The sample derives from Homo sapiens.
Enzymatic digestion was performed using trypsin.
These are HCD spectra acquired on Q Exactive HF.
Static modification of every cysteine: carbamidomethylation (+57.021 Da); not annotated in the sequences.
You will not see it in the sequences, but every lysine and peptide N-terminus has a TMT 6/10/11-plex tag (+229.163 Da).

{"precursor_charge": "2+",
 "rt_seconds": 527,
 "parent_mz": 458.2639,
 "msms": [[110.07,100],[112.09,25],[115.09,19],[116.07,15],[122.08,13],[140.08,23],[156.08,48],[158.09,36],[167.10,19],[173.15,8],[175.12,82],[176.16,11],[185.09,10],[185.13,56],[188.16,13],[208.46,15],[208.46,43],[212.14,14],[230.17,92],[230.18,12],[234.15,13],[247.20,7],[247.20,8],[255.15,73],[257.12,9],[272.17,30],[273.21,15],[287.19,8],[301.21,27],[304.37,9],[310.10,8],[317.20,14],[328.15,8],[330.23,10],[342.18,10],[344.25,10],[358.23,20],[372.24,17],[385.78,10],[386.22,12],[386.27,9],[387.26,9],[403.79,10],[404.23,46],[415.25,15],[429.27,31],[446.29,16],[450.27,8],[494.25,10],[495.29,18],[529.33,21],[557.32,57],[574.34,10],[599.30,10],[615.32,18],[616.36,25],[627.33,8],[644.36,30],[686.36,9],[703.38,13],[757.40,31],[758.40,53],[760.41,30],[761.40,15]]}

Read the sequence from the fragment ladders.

The precursor sits at m/z 458.2639 with charge 2+, so the neutral mass is 914.513 Da.

y-ion ladder, read starting at the C-terminus, from H2O plus a proton (19.018):
y1 175.12: +156.10 = R
y2 272.17: +97.05 = P
y? 615.32: +343.15 = unidentified residues
Remainder from the last y ion to MH+: 300.20 = A with the terminal +229.16

b ions: N-terminus first, starting mass one proton (1.007):
b1 301.21: +300.20 = A with the terminal +229.16
b2 372.24: +71.03 = A
b3 429.27: +57.03 = G
b4 557.32: +128.05 = Q
b5 644.36: +87.04 = S
Last b ion to MH+ minus water: 253.15 = possibly P + R (order not shown)

The matched sequence, AAGQSPR, has a theoretical mass of 914.514 Da.

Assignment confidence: 98%
Explained peaks:
* 175.12 = y(1)
* 272.17 = y(2)
* 615.32 = y(6)
* 301.21 = b(1)
* 372.24 = b(2)
* 429.27 = b(3)
* 557.32 = b(4)
* 644.36 = b(5)
* 158.09 = y(1)-NH3
* 255.15 = y(2)-NH3
* 342.18 = y(3)-NH3
* 627.33 = b(5)-NH3
* 273.21 = a(1)
* 344.25 = a(2)
* 529.33 = a(4)
* 616.36 = a(5)
* 257.12 = internal AGQ
* 112.09 = imm(R-NH3)
* 230.17 = cleaved tag